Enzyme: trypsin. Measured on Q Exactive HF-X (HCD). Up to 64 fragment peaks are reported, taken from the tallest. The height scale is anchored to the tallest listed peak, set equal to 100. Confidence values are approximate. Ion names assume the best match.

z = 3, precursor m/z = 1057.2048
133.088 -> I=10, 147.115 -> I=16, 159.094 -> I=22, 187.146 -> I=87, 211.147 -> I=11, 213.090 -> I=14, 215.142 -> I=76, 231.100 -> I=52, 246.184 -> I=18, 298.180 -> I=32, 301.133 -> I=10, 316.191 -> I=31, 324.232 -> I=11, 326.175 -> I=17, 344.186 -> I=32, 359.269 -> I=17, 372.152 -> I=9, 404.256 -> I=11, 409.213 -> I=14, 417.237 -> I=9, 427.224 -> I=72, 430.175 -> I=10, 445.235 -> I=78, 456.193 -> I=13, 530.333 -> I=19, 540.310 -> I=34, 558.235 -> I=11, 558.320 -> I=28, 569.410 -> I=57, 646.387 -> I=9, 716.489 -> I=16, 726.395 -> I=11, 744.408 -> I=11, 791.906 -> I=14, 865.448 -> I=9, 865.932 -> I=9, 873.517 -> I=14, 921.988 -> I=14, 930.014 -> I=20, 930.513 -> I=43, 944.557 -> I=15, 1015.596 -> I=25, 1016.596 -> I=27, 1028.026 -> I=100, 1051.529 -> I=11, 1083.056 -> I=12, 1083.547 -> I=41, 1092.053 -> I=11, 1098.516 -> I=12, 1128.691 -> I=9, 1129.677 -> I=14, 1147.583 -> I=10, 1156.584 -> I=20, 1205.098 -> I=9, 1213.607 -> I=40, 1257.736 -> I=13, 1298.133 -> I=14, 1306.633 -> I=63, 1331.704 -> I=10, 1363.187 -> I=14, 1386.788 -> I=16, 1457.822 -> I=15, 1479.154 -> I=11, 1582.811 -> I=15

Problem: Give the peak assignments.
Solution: y1 = 147.115, immonium W = 159.094, a2 = 187.146, internal-PL = 211.147, internal-PD = 213.090, b2 = 215.142, internal-TE = 231.100, y2 = 246.184, b3-H2O = 298.180, internal-WN = 301.133, b3 = 316.191, internal-PLL = 324.232, internal-PDL = 326.175, internal-LTE = 344.186, y3 = 359.269, a4 = 417.237, b4-H2O = 427.224, internal-WNE = 430.175, b4 = 445.235, b5-H2O = 540.310, internal-WNEQ = 558.235, b5 = 558.320, y5 = 569.410, b6-H2O = 726.395, b6 = 744.408, y14++ = 791.906, y15++ = 865.448, y16++ = 921.988, y18++ = 1028.026, p-NH3+++ = 1051.529, y19-H2O++ = 1083.056, y19-NH3++ = 1083.547, y19++ = 1092.053, b9-NH3 = 1098.516, y20-H2O++ = 1147.583, y20++ = 1156.584, y21-NH3++ = 1205.098, y21++ = 1213.607, y22-NH3++ = 1298.133, y22++ = 1306.633, y11 = 1331.704, y23++ = 1363.187, y14 = 1582.811

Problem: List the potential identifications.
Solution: TLTEIWNEQPDLFGGHDENQEFPLLVK
Assignment confidence: near certain, 99%
Close rivals: none
Probably co-isolated: GPWDEAAEQIAAGAVLEGTVK/2 at m/z 1056.55, with y4 = 404.256, b4 = 456.193, y6 = 646.387, y9 = 873.517, y10 = 944.557, y11 = 1015.596